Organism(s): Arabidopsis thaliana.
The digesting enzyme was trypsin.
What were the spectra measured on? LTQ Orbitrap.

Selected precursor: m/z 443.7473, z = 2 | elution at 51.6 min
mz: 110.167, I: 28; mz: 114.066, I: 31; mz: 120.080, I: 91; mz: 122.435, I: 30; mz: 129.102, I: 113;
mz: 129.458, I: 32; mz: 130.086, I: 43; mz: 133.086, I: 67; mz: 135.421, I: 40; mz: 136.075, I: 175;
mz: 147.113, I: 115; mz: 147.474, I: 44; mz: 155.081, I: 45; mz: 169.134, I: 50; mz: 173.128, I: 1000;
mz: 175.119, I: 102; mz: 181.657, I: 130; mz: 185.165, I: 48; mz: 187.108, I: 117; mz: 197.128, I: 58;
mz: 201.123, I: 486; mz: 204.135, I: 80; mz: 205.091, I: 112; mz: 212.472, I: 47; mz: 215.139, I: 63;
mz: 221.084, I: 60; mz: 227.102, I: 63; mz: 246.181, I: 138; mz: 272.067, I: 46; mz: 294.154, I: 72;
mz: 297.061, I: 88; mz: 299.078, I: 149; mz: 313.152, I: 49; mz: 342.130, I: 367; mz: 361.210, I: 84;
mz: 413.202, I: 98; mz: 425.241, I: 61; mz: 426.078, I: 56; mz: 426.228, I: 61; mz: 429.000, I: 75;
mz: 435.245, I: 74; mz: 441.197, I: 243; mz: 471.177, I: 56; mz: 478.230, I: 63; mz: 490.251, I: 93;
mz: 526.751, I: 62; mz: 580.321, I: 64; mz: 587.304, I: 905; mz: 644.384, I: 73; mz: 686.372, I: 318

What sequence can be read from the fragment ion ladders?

The precursor sits at m/z 443.7473 with charge 2+, so the neutral mass is 885.480 Da.

y series from the C-terminal end, starting value H2O + H+ (19.018):
y1 147.113: +128.095 = K
y2 246.181: +99.068 = V
y3 361.210: +115.029 = D
y4 490.251: +129.041 = E
y5 587.304: +97.053 = P
y6 686.372: +99.068 = V
Step from the last y ion to MH+: 200.12 = perhaps L/I + S, or T + V (order unknown)

The steps fix [gap 200.12]VPEDVK, where a mass stands for residues that they leave open.

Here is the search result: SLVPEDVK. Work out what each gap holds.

200.12 = SL (calculated 200.116)
The whole peptide comes to 885.481 Da, against 885.480 measured.

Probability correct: 99%
Peak assignments:
| m/z | ion |
|---|---|
| 129.102 | y1-H2O+ |
| 130.086 | y1-NH3+ |
| 147.113 | y1+ |
| 169.134 | int. VP-CO |
| 173.128 | a2+ |
| 197.128 | int. VP |
| 201.123 | b2+ |
| 227.102 | int. PE |
| 246.181 | y2+ |
| 294.154 | y5++ |
| 342.130 | int. PED |
| 361.210 | y3+ |
| 441.197 | int. VPED |
| 490.251 | y4+ |
| 587.304 | y5+ |
| 686.372 | y6+ |